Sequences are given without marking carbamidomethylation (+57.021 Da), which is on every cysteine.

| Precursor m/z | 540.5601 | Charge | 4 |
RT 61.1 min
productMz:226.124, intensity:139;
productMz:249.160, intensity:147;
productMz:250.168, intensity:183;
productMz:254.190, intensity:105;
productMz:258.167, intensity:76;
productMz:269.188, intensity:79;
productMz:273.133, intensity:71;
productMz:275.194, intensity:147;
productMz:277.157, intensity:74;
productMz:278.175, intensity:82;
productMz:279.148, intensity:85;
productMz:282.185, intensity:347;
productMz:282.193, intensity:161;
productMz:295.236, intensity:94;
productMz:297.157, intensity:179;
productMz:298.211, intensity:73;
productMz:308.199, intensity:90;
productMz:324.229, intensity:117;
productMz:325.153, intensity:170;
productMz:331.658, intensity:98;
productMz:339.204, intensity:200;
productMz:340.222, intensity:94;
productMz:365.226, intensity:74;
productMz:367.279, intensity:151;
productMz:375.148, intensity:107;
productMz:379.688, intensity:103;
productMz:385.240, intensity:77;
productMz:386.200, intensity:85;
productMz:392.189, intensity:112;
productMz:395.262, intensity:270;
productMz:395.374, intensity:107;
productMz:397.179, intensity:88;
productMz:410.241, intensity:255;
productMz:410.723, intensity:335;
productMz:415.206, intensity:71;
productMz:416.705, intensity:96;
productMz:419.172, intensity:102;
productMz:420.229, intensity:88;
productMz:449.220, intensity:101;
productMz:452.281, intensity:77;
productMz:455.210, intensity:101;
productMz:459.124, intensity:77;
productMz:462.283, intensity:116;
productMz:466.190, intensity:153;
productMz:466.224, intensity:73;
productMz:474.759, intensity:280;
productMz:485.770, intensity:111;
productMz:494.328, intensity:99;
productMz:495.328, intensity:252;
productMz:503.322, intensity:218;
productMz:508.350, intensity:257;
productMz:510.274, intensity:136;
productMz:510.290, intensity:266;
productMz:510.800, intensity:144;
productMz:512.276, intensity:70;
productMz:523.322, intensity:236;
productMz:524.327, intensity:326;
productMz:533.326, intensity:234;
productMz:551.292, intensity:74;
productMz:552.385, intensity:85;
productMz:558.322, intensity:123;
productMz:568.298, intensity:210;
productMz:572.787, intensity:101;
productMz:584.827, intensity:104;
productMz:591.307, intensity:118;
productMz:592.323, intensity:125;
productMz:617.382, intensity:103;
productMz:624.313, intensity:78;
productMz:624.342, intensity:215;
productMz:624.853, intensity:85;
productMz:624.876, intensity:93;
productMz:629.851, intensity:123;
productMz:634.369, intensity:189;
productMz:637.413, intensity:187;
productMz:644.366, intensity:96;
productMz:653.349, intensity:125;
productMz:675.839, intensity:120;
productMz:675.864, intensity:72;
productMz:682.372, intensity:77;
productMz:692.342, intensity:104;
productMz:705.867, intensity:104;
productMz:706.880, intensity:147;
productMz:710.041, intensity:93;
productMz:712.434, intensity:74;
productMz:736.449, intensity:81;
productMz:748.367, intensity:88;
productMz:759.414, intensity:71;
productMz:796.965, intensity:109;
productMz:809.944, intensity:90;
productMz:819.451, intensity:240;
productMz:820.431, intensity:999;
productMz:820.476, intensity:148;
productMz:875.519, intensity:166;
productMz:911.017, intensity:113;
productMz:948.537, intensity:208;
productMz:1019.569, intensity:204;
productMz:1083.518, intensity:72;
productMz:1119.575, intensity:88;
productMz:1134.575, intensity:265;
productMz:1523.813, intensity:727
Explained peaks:
ion	m/z
y4	533.33
y5	634.37
y7	820.43
y7^2	410.72
y8	948.54
y8^2	474.76
y9	1019.57
y9^2	510.29
y10	1134.58
y11^2	624.34
y12^2	705.87
y13	1523.81
y16^2	911.02
b4	339.20
b5	410.24
b6	523.32
y14-H2O^2	809.94
a6	495.33
internal GAPA	297.16
internal ALL	298.21
internal AKGE	386.20
internal PALL	395.26
internal LLLY	503.32
internal PALLL	508.35
Suggested sequence: IGAPALLLYIDAKGETMVKR
Conf.: 0.99
Chemical formula: C98H167N25O27S
Theoretical neutral mass: 2158.2184 Da
Explained intensity: 42%
Backbone bonds with an ion: 12 of 19
Stretches of unproven order: I1-P4, G14-E15, M17-R20

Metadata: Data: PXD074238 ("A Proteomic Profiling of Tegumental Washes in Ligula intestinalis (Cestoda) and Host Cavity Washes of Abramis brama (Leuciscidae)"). The study characterises the host–parasite interface between Ligula intestinalis plerocercoids and their fish host, the common bream. Proteomes of tegumental washes from the parasite surface and of body cavity washes from infected and uninfected bream were compared, with each sample run in duplicate. Sample details: extract: PBS wash with protease inhibitors. Cleavage enzyme: trypsin. Data acquired on timsTOF Pro.